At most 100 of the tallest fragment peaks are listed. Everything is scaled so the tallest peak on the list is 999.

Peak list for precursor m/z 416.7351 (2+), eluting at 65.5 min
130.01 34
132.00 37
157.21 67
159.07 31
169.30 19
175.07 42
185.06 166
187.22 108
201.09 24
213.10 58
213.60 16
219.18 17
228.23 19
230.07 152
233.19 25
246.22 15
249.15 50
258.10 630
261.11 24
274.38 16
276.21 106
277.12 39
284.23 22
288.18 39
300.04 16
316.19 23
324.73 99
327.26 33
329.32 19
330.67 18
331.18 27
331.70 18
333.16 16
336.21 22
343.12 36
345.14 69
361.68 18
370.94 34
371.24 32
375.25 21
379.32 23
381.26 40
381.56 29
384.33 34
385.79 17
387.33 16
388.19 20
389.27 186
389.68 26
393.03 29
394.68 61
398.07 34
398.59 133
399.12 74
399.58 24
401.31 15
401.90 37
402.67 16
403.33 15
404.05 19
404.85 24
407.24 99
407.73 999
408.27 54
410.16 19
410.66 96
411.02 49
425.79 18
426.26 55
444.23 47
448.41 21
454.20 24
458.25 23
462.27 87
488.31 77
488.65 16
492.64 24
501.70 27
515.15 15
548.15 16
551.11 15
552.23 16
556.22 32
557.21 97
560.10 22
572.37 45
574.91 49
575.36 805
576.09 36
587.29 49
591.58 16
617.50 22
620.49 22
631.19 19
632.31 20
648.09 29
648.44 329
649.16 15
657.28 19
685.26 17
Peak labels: 175.07 y1, 276.21 y2, 389.27 y3, 488.31 y4, 575.36 y5, 258.10 b2, 345.14 b3, 444.23 b4, 557.21 b5, 371.24 y3-H2O, 426.26 b4-H2O, 230.07 a2, 407.73 parent-H2O^2, 159.07 imm W
Call: AWSVLTR
Confidence in the match: high
Backbone bonds with an ion: 5 of 6; Organism: Prymnesium parvum; Order taken from the database: A1-W2

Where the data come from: The sample under study is from Prymnesium parvum. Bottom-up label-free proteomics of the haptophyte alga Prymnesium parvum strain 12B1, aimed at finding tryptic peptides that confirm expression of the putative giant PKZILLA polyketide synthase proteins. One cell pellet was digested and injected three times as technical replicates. The sample: strain: 12B1; material: lyophilized cell pellet; extract: tryptic peptides (urea/SDS lysate). Proteolytic enzyme: trypsin. Acquisition details: instrument Orbitrap Fusion, fragmentation CID. Fragment tolerance: 0.5 m/z.